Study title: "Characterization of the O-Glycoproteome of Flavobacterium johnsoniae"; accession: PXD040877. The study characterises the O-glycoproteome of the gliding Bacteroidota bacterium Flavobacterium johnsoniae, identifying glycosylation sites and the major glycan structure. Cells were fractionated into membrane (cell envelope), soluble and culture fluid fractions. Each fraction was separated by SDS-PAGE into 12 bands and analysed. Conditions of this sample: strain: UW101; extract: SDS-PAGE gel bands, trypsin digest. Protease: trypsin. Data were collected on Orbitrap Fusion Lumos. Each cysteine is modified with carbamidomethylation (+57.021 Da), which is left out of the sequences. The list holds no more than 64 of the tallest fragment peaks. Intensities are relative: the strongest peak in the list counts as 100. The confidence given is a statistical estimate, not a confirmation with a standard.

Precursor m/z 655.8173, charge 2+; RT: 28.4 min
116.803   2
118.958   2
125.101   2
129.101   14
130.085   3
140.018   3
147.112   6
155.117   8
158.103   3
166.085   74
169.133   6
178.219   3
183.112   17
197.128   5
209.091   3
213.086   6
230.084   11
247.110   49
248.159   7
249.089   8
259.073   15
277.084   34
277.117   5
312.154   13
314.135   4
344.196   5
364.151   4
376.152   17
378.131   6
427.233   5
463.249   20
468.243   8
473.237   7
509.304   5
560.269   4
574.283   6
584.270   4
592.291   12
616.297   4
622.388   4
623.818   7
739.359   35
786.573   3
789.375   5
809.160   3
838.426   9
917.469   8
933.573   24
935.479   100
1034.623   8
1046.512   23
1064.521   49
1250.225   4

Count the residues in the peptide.
It contains 11 residues.

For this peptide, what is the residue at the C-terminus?
Lysine (K).

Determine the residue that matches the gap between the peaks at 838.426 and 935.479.
With a residue mass of 97.053, proline (P) matches the gap of 97.053.

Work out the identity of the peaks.
129.101 [y1-H2O] | 130.085 [y1-NH3] | 147.112 [y1] | 169.133 [int PV-CO] | 183.112 [b2-CH4SO] | 197.128 [int PV] | 247.110 [b2] | 248.159 [y2] | 249.089 [int M[Oxidation]E-CO] | 259.073 [int M[Oxidation]E-H2O] | 277.084 [int M[Oxidation]E] | 277.117 [int FE] | 312.154 [b3-CH4SO] | 344.196 [int PVF] | 364.151 [int FES] | 376.152 [b3] | 463.249 [y4] | 468.243 [y8^2] | 473.237 [int EPVF] | 560.269 [int PVFES] | 574.283 [y5-H2O] | 592.291 [y5] | 623.818 [p-CH4SO^2] | 739.359 [y6] | 838.426 [y7] | 917.469 [y8-H2O] | 935.479 [y8] | 1046.512 [y9-H2O] | 1064.521 [y9]

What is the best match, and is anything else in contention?
VM[Oxidation]EPVFESQTK (0.99)

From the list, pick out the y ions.
y1, y2, y4, y5, y6, y7, y8 and y9.

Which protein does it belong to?
DNA topoisomerase (ATP-hydrolyzing) (Fjoh_2473, A5FH12), residues 304 to 314.

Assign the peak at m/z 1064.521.
The identity of the m/z 1064.521 peak is y9: the last 9 residues (EPVFESQTK), charge 1+.